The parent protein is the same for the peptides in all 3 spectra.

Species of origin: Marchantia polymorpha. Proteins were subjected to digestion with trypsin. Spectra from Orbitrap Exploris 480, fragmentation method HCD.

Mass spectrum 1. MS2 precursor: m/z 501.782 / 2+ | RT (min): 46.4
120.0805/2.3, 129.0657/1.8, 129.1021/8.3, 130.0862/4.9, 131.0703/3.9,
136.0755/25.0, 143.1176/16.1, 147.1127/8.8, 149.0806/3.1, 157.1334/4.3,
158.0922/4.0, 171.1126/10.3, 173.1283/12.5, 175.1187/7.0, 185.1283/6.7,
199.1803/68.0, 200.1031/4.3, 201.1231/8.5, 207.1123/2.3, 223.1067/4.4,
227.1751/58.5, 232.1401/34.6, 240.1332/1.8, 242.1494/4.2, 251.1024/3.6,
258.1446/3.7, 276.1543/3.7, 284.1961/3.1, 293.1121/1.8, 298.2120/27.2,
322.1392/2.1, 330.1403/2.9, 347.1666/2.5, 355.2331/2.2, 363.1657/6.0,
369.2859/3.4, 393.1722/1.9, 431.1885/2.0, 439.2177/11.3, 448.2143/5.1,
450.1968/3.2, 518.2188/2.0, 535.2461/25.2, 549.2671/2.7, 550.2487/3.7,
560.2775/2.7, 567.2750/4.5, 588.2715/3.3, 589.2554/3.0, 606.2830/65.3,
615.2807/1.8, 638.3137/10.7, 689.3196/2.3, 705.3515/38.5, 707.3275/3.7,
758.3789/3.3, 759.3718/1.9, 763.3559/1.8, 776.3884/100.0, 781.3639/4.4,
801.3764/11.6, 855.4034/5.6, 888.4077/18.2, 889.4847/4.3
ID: LLAVASTDGR
Estimated confidence: 99%
Explained peaks: 175.1187: y1+ | 232.1401: y2+ | 347.1666: y3+ | 448.2143: y4+ | 535.2461: y5+ | 606.2830: y6+ | 705.3515: y7+ | 776.3884: y8+ | 227.1751: b2+ | 298.2120: b3+ | 158.0922: y1-NH3+ | 330.1403: y3-NH3+ | 431.1885: y4-NH3+ | 518.2188: y5-NH3+ | 588.2715: y6-H2O+ | 589.2554: y6-NH3+ | 758.3789: y8-H2O+ | 199.1803: a2+ | 143.1176: internal AV-CO | 157.1334: internal LA-CO | 171.1126: internal AV | 185.1283: internal LA | 240.1332: internal VAS-H2O | 242.1494: internal AVA | 258.1446: internal VAS | 284.1961: internal LAV | 355.2331: internal LAVA

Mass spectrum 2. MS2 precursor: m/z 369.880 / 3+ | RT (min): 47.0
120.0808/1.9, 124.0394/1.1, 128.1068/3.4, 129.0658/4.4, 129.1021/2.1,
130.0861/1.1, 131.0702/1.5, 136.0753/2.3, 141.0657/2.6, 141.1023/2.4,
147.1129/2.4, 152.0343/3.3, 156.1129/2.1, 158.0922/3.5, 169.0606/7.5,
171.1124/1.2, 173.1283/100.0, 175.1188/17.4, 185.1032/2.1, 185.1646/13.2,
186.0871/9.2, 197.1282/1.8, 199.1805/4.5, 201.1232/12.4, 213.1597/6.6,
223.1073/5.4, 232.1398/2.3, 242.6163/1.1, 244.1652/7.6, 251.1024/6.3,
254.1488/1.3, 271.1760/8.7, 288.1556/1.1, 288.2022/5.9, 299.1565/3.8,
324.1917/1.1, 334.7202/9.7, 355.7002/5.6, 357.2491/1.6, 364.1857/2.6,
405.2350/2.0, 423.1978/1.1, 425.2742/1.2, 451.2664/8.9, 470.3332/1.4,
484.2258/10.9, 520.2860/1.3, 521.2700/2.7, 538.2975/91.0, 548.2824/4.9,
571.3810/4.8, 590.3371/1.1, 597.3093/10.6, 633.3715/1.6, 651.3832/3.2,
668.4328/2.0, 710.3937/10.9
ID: GQLVLIDHGR
Estimated confidence: 99%
Explained peaks: 175.1188: y1+ | 232.1398: y2+ | 185.1032: y3++ | 484.2258: y4+ | 242.6163: y4++ | 597.3093: y5+ | 299.1565: y5++ | 710.3937: y6+ | 355.7002: y6++ | 405.2350: y7++ | 186.0871: b2+ | 169.0606: b2-NH3+ | 158.0922: a2+ | 271.1760: a3+ | 423.1978: internal IDHG

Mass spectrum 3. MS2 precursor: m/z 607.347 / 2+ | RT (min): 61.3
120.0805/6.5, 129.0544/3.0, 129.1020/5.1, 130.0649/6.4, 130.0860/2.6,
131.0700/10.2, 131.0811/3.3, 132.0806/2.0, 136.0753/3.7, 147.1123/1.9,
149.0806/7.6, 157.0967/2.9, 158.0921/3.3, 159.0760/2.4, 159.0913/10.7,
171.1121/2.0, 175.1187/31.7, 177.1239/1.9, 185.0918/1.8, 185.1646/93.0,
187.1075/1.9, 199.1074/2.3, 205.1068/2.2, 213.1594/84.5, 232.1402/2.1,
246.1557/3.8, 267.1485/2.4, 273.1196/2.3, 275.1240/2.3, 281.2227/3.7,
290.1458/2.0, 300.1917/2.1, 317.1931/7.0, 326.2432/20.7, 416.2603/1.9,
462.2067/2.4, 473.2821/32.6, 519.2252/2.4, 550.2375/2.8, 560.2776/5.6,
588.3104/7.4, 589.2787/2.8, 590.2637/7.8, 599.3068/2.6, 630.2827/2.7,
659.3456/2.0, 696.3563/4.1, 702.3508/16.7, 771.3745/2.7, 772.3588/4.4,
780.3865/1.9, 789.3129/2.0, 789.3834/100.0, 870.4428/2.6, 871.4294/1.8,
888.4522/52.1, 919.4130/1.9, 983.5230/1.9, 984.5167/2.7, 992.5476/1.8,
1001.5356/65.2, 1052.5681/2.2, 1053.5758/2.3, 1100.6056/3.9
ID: LVLVSNDGVAAR
Estimated confidence: 99%
Explained peaks: 175.1187: y1+ | 246.1557: y2+ | 317.1931: y3+ | 416.2603: y4+ | 473.2821: y5+ | 588.3104: y6+ | 702.3508: y7+ | 789.3834: y8+ | 888.4522: y9+ | 1001.5356: y10+ | 1100.6056: y11+ | 213.1594: b2+ | 326.2432: b3+ | 158.0921: y1-NH3+ | 771.3745: y8-H2O+ | 772.3588: y8-NH3+ | 870.4428: y9-H2O+ | 871.4294: y9-NH3+ | 983.5230: y10-H2O+ | 984.5167: y10-NH3+ | 185.1646: a2+ | 129.1020: internal GV-CO | 157.0967: internal GV | 171.1121: internal VA | 187.1075: internal VS | 300.1917: internal LVS

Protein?
V-SNARE coiled-coil homology domain-containing protein (AXG93_4776s1060, A0A176VS82).

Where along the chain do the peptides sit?
LLAVASTDGR (52-61), LVLVSNDGVAAR (457-468), GQLVLIDHGR (893-902).

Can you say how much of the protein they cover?
The coverage comes to 32 of 1144 residues, or 3%.